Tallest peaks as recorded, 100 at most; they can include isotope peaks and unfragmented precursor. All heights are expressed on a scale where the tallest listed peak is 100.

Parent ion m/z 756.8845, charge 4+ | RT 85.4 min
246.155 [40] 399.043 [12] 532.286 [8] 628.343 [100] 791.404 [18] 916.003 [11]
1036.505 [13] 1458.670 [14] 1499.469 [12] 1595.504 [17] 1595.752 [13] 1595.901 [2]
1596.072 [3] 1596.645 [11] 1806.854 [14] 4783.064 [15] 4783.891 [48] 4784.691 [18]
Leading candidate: NNDNRDRLNLAFLATLFNMYPGLDAR, probability 0.60
Peaks accounted for: y6 (628.343), y2 (246.155), y7 (791.404), y9 (1036.505)

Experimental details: Sampled organism(s): Schistosoma mansoni. Experimental condition: material: esophageal fragment; time: adult, 45 days after mouse infection. Digestion: trypsin.